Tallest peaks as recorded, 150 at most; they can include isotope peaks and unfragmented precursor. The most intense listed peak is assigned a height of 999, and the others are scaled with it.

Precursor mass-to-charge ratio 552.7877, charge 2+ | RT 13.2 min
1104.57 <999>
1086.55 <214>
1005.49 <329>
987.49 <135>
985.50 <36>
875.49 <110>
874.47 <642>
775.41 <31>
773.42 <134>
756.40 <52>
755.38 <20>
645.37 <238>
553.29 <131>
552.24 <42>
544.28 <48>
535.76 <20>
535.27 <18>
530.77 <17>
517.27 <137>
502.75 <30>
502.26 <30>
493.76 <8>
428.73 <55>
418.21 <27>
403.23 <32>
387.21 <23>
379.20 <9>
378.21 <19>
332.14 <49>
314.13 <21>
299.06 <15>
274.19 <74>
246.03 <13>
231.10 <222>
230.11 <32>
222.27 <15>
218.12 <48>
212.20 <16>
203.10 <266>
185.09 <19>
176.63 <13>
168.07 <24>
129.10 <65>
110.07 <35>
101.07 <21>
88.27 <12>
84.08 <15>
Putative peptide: TETQKNERV [0.99]
PTMs: none
Formula: C44H77N15O18
Mass error: +3.4 ppm
Share of listed intensity explained: 71%
Bonds covered: 8 of 8
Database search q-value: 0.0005
Source protein: Radixin (RDX, P35241)
Precursor neutral mass: 1103.561 Da
Peak identities: 84.08 immonium K-NH3, 101.07 immonium Q, 203.10 a2, 230.11 internal TQ, 231.10 b2, 274.19 y2, 314.13 b3-H2O, 332.14 b3, 378.21 y6-H2O(2+), 387.21 y6(2+), 403.23 y3, 428.73 y7-H2O(2+), 502.26 y8(2+), 517.27 y4, 645.37 y5, 756.40 y6-NH3, 773.42 y6, 874.47 y7, 985.50 y8-H2O, 987.49 b8, 1104.57 precursor

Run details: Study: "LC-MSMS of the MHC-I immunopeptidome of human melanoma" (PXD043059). Organism of origin: Homo sapiens. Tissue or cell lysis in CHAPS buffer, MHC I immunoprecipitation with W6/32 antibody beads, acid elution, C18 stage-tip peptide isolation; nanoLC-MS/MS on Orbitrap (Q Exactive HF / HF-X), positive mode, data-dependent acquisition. Which protease was used? None; the peptides were measured undigested.